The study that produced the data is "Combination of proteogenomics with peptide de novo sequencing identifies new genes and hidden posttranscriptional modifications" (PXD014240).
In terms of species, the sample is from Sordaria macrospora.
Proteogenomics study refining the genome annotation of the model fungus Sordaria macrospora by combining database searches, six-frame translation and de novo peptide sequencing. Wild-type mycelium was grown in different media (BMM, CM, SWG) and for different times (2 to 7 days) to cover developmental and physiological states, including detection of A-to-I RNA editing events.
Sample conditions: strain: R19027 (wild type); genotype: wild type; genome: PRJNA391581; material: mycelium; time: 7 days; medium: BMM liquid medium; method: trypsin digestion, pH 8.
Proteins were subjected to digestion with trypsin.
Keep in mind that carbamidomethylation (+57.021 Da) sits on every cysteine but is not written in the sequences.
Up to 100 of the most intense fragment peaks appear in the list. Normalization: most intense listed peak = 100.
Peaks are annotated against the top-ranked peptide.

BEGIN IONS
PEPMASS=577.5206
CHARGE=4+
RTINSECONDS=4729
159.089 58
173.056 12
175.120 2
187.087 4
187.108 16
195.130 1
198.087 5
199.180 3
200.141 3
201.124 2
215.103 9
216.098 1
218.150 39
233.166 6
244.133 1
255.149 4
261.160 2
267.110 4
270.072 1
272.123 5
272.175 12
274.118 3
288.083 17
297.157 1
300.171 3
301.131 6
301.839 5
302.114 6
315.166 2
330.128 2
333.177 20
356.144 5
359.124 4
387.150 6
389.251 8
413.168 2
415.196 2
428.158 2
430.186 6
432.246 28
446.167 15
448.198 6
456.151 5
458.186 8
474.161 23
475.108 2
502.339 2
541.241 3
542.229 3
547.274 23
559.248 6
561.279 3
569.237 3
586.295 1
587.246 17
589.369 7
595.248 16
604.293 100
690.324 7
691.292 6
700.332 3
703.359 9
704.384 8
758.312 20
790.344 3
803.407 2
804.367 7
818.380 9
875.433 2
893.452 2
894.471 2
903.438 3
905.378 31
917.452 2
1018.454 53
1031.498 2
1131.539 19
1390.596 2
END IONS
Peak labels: 159.089 (W immonium); 173.056 (b2); 187.108 (int. VD-CO); 200.141 (y2-H2O); 201.124 (y2-NH3); 215.103 (int. VD); 218.150 (y2); 233.166 (int. LF-CO); 261.160 (int. LF); 267.110 (int. HE); 270.072 (b3-H2O); 272.123 (int. GVD); 272.175 (int. WI-CO); 274.118 (int. DW-CO); 288.083 (b3); 300.171 (int. WI); 301.131 (int. YH); 302.114 (int. DW); 315.166 (y3-H2O); 330.128 (int. DVD); 333.177 (y3); 387.150 (int. DVGD); 415.196 (int. DWI); 432.246 (y4); 446.167 (a4); 448.198 (int. FYH); 456.151 (b4-H2O); 474.161 (b4); 547.274 (y5); 559.248 (a5); 561.279 (int. LFYH); 569.237 (b5-H2O); 587.246 (b5); 604.293 (y6); 700.332 (b6); 703.359 (y7); 804.367 (y15++); 818.380 (y8); 917.452 (y9); 1031.498 (y11); 1390.596 (b12)
Match: DGDWILFYHEGGVDVGDVDAK
Probability: 99%
Modifications: none
Formula: C104H147N25O35
Theoretical neutral mass: 2306.0491 Da
Protein: ATP citrate synthase (acl2, A0A8S8ZNP2)
Neutral mass: 2306.053 Da